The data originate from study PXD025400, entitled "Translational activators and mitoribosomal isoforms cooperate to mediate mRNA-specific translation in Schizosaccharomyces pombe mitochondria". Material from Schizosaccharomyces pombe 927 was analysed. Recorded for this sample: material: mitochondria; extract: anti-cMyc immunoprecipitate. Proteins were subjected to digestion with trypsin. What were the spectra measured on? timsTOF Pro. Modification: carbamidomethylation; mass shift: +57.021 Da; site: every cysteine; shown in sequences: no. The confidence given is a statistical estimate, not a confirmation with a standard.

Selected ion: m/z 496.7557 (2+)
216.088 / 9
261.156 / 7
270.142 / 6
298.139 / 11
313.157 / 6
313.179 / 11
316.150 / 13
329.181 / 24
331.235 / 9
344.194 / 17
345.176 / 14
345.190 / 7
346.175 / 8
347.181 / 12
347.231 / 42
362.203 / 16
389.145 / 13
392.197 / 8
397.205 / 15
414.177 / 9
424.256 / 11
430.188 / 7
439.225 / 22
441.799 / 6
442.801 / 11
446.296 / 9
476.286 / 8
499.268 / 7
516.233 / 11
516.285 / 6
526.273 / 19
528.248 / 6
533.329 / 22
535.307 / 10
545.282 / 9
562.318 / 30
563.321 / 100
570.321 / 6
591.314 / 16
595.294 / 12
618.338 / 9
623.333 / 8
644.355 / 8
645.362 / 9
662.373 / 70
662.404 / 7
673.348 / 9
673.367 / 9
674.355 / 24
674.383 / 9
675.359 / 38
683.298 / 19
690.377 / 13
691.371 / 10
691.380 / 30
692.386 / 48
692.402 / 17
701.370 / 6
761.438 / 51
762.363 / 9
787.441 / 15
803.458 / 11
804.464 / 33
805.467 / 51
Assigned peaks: 347.231 (y3), 446.296 (y4), 533.329 (y5), 662.373 (y6), 761.438 (y7), 644.355 (y6-H2O)
Proposed sequence: ACVESVLSK
How sure: high
Modifications: only the fixed ones
Formula: C41H73N11O15S
Mass error: -4.0 ppm
Intensity explained: 18%
Cleavages seen: 5 of 8
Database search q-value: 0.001
Organism: Schizosaccharomyces pombe
Likely also present: SVLQSIQSK (2+, m/z 495.28): 362.203 (y3), 562.318 (y5), 690.377 (y6), 803.458 (y7)